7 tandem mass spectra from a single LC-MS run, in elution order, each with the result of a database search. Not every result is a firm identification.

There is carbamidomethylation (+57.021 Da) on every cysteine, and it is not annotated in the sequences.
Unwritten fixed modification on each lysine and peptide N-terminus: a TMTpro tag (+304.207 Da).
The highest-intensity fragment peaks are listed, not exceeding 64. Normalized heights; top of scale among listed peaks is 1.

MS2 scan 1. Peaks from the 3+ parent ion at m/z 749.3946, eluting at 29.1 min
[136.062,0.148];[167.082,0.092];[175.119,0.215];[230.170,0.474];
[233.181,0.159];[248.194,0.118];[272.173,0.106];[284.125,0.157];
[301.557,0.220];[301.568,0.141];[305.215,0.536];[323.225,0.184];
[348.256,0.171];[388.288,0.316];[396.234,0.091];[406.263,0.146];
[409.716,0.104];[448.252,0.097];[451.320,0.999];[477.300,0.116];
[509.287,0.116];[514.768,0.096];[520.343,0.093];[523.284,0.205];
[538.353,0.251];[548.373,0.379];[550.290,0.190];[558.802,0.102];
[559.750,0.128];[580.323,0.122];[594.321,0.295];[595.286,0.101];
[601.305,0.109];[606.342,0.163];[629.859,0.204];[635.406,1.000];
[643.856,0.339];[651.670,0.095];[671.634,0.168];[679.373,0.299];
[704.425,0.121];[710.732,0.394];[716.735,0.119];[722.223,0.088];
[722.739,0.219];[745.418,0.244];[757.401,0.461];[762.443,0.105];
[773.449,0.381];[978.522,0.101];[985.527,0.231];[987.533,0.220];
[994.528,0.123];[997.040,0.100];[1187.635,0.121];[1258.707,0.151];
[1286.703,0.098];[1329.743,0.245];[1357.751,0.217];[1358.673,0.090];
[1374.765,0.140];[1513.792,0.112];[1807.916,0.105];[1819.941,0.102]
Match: TAERPGEAAVASS(+79.97)PSK [firm, 98%]
Chemical formula: C80[13C]14H159N22[15N]4O34P
Monoisotopic mass: 2245.1601 Da
Bond coverage: 12 of 15
Taxon: Mus musculus
Neutral mass: 2245.162 Da
Fragment assignments: y(3) 635.406 | y(1) 451.320 | tag ion 305.215 | b(13)-H3PO4++ 757.401 | b(10)++ 643.856 | b(11)++ 679.373 | b(9)++ 594.321 | y(2) 538.353 | a(11) 1329.743 | b(4)-NH3 745.418 | b(11) 1357.751 | b(7)++ 523.284 | b(8)-NH3++ 550.290 | b(3) 606.342 | internal PGE 284.125 | a(10) 1258.707 | b(1) 406.263 | b(9) 1187.635 | y(4)-H3PO4 704.425 | parent-H3PO4+++ 716.735 | b(2) 477.300 | b(13)-H3PO4 1513.792 | b(4) 762.443 | b(8)++ 558.802 | b(10) 1286.703 | b(7)-NH3++ 514.768 | y(2)-H2O 520.343 | y(5)-H3PO4++ 396.234

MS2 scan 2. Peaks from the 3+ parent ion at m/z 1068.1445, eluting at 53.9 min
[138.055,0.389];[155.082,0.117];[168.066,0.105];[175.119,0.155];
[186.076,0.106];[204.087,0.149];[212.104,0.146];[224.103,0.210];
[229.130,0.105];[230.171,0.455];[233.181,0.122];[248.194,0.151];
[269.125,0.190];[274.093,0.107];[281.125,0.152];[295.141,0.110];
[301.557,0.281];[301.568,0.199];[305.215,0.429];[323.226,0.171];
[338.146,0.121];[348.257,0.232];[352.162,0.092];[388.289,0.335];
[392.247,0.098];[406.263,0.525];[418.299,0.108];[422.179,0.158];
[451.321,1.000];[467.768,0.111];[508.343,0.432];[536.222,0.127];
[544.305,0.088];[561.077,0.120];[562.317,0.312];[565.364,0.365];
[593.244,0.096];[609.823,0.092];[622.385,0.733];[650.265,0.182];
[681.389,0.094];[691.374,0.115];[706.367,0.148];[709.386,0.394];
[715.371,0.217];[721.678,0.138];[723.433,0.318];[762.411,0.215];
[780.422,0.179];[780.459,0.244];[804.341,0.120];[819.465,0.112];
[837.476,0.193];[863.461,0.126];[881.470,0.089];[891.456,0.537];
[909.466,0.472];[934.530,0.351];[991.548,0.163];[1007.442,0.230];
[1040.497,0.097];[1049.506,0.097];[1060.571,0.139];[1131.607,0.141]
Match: TSS(+79.97)FAEPGGGGGGGGGGPGGSAS(+79.97)GPGGTGGGK isolated at M+1 [fair, 70%] or TS(+79.97)SFAEPGGGGGGGGGGPGGSAS(+79.97)GPGGTGGGK isolated at M+1 [speculative, 25%]
Taxon: Mus musculus
Neutral mass: 3201.412 Da (M+1 peak)
Fragment assignments for the first candidate: y(1) 451.321 | y(4) 622.385 | b(1) 406.263 | b(6)-H3PO4 909.466 | y(2) 508.343 | tag ion 305.215 | b(4)-H3PO4 709.386 | y(3) 565.364 | y(8) 934.530 | y(5) 723.433 | b(3)-H3PO4 562.317 | y(6) 780.459 | b(6) 1007.442 | y(15)-H3PO4++ 715.371 | y(7) 837.476 | internal PGGG 269.125 | b(5)-H3PO4 780.422 | y(9) 991.548 | internal PGG 212.104 | y(11)-H3PO4 1131.607 | y(10)-H3PO4 1060.571 | internal PG 155.082 | y(7)-H2O 819.465 | y(8)++ 467.768 | y(12)-H3PO4++ 609.823

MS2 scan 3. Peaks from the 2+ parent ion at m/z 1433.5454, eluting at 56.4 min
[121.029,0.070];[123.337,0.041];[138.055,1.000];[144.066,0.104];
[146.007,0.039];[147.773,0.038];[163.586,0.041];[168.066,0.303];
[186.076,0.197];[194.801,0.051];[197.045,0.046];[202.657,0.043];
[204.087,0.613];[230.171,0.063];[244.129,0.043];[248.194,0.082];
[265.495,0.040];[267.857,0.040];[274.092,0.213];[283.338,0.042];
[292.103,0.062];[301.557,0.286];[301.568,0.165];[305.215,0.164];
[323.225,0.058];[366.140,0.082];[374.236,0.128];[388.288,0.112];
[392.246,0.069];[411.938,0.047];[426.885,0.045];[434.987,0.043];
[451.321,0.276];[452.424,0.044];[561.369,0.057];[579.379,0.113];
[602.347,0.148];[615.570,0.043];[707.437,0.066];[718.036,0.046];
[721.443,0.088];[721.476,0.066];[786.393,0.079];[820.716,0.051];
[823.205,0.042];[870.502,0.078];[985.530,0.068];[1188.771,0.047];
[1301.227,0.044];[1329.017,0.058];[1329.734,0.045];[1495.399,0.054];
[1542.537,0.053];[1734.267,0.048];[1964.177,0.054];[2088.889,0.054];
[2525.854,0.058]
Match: S(+79.97)LDS(+79.97)DES(+79.97)EDEDDDYQQK [fair, 80%] or something unlisted [speculative, 20%]
Neutral mass: 2865.076 Da
Fragment assignments: y(1) 451.321 | tag ion 305.215 | b(3)-H3PO4 602.347 | y(2) 579.379 | y(4) 870.502 | y(5) 985.530 | y(3) 707.437 | y(2)-H2O 561.369

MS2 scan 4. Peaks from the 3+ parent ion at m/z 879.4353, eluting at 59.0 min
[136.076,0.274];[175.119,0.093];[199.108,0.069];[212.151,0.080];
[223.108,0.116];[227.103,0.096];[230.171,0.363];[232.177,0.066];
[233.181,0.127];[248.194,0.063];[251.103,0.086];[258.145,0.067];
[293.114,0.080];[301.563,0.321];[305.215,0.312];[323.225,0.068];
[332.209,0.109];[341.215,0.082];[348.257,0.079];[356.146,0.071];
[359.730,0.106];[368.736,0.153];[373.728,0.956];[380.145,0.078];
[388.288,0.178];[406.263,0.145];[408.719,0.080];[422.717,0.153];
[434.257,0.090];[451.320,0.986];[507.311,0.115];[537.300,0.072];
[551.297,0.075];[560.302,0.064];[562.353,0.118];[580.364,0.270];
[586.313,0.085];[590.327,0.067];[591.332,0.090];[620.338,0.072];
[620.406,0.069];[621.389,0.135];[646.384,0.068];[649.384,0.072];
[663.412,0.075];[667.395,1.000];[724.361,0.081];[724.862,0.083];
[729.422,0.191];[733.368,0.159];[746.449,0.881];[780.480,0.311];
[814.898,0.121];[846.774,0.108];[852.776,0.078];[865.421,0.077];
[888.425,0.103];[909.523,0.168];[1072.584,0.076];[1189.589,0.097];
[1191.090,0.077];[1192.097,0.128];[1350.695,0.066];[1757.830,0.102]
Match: TTRT(+79.97)PEEGGYSYEISEK isolated at M+1 [firm, 99%]
Chemical formula: C99[13C]14H178N23[15N]4O42P
Monoisotopic mass: 2634.2711 Da
Bond coverage: 10 of 16
Taxon: Mus musculus
Neutral mass: 2635.284 Da (M+1 peak)
Fragment assignments: y(3) 667.395 | y(1) 451.320 | b(4)-H3PO4++ 373.728 | b(4)-H3PO4 746.449 | tag ion 305.215 | y(4) 780.480 | immonium Y 136.076 | y(2) 580.364 | y(5) 909.523 | b(11)-H3PO4++ 733.368 | b(4)++ 422.717 | b(1) 406.263 | b(12)-H3PO4++ 814.898 | y(2)-H2O 562.353 | internal YS-CO 223.108 | b(2) 507.311 | b(3)++ 332.209 | b(13)-H3PO4 1757.830 | internal PE 227.103 | internal YS 251.103 | internal YE 293.114 | internal SYE 380.145 | y(6) 1072.584 | b(7)-H3PO4++ 551.297 | b(3) 663.412 | y(3)-H2O 649.384 | internal PEE 356.146 | internal PE-CO 199.108 | b(3)-NH3 646.384

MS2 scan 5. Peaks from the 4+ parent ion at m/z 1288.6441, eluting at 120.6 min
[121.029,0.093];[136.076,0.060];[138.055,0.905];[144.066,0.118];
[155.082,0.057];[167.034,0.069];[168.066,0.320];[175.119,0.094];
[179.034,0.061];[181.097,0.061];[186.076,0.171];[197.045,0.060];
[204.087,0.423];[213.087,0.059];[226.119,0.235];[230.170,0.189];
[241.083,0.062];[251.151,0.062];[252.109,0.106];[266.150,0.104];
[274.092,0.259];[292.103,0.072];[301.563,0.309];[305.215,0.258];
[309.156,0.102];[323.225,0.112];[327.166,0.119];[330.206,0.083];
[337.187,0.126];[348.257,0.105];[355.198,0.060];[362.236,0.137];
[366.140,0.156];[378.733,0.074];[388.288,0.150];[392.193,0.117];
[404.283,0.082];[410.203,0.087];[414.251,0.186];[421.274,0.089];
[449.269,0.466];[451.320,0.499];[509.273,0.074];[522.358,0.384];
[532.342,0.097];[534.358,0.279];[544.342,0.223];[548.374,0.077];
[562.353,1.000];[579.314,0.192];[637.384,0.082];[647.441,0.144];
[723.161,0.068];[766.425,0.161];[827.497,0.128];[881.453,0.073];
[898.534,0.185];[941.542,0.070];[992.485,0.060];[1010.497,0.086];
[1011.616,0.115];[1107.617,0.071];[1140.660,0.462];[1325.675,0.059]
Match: GSLPPAALEPQTT(+79.97)VIHNPVDGIKES(+79.97)SDSTNTTIEDEDAK isolated at M+2 [speculative, 5%] or GSLPPAALEPQTT(+79.97)VIHNPVDGIKESS(+79.97)DSTNTTIEDEDAK isolated at M+2 [speculative, 5%] or GSLPPAALEPQTT(+79.97)VIHNPVDGIKESSDS(+79.97)TNTTIEDEDAK isolated at M+2 [speculative, 5%] or GSLPPAALEPQT(+79.97)TVIHNPVDGIKES(+79.97)SDSTNTTIEDEDAK isolated at M+2 [speculative, 5%] or something unlisted [fair, 80%]
Neutral mass: 5150.547 Da (M+2 peak)
Fragment assignments for the first candidate: b(3) 562.353 | y(1) 451.320 | b(2) 449.269 | b(9) 1140.660 | y(2) 522.358 | a(3) 534.358 | tag ion 305.215 | internal PQ 226.119 | b(3)-H2O 544.342 | internal PPAALE 579.314 | b(7) 898.534 | y(4) 766.425 | b(1) 362.236 | b(6) 827.497 | internal PPAA 337.187 | internal PQT 327.166 | b(8) 1011.616 | internal HN 252.109 | internal PPA 266.150 | internal PQT-H2O 309.156 | a(2) 421.274 | y(6) 1010.497 | y(3) 637.384 | y(5) 881.453 | internal IH 251.151 | y(6)-H2O 992.485 | y(9) 1325.675

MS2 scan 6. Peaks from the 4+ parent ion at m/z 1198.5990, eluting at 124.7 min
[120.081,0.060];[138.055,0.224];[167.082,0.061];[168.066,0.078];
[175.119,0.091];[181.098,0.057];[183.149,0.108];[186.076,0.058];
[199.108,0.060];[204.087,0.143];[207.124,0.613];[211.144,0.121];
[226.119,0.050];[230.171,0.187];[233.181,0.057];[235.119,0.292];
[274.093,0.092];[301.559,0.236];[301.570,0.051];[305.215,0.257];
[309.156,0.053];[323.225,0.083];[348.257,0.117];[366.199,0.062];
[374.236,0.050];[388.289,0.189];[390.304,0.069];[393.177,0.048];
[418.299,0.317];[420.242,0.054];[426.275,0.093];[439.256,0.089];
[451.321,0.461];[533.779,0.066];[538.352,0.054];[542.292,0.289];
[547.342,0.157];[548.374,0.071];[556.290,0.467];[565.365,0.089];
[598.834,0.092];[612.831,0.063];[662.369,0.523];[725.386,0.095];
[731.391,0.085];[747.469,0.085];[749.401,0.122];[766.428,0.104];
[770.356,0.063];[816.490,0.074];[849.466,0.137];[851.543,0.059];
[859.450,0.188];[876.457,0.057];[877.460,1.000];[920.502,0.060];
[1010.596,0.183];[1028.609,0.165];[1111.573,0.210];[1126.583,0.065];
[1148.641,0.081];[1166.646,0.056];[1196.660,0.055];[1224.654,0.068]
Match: IEDSQPHIPLIDDTDLEEDAALKQNSS(+79.97)PPSS(+79.97)LNK isolated at M+2 [tentative, 55%] or IEDSQPHIPLIDDTDLEEDAALKQNS(+79.97)SPPSS(+79.97)LNK isolated at M+2 [speculative, 10%] or IEDSQPHIPLIDDT(+79.97)DLEEDAALKQNSSPPSS(+79.97)LNK isolated at M+2 [speculative, 10%] or IEDSQPHIPLIDDTDLEEDAALKQNSS(+79.97)PPS(+79.97)SLNK isolated at M+2 [speculative, 5%] or something unlisted [speculative, 20%]
Taxon: Mus musculus
Neutral mass: 4790.367 Da (M+2 peak)
Fragment assignments for the first candidate: b(5) 877.460 | internal PH-CO 207.124 | b(3) 662.369 | b(7)++ 556.290 | y(1) 451.321 | b(1) 418.299 | internal PH 235.119 | tag ion 305.215 | b(7) 1111.573 | b(5)-H2O 859.450 | y(7)-H3PO4 1028.609 | b(2) 547.342 | a(5) 849.466 | b(4) 749.401 | internal IP 211.144 | internal IP-CO 183.149 | internal PLID 439.256 | y(2) 565.365 | b(4)-H2O 731.391 | y(4)-H3PO4 747.469 | a(1) 390.304 | b(8) 1224.654 | y(7) 1126.583 | b(8)++ 612.831 | a(8) 1196.660 | y(4)-H3PO4++ 374.236 | internal QP 226.119

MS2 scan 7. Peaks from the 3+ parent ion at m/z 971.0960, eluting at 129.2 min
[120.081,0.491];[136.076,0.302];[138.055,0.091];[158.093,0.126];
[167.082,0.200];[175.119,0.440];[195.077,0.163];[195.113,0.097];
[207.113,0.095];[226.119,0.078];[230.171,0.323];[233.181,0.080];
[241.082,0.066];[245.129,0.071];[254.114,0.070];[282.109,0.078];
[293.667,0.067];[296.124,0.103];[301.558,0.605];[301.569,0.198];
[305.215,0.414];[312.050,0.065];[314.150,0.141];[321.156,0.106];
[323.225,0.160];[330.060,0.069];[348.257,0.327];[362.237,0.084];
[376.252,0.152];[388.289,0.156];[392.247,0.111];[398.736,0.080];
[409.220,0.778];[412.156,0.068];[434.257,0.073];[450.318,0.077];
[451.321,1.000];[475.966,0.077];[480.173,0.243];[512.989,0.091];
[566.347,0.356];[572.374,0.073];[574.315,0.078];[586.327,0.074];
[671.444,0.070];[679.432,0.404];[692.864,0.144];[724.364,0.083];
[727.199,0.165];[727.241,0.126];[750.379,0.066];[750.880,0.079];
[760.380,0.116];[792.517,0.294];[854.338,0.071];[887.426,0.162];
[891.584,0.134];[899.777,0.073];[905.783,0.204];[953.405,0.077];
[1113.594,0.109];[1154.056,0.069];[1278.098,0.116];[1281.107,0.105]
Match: AES(+79.97)ADS(+79.97)LGSEDRDLLYSIDAYR isolated at M+1 [fair, 70%] or AES(+79.97)ADSLGS(+79.97)EDRDLLYSIDAYR isolated at M+1 [speculative, 20%]
Taxon: Mus musculus
Neutral mass: 2910.266 Da (M+1 peak)
Fragment assignments for the first candidate: y(3) 409.220 | y(1) 175.119 | tag ion 305.215 | a(1) 348.257 | immonium Y 136.076 | y(7) 887.426 | b(1) 376.252 | y(11)++ 692.864 | y(1)-NH3 158.093 | b(5)-H3PO4 760.380 | y(9) 1113.594 | y(2)-NH3 321.156 | y(6) 724.364 | y(12)++ 13C 750.880 | b(3)-H3PO4 574.315 | y(4)-NH3++ 254.114 | y(12)++ 750.379

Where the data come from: The sample analysed here came from Mus musculus. Sample conditions: material: brain. Peptides were generated by digestion with trypsin. Recorded with HCD fragmentation (instrument: Q Exactive HF).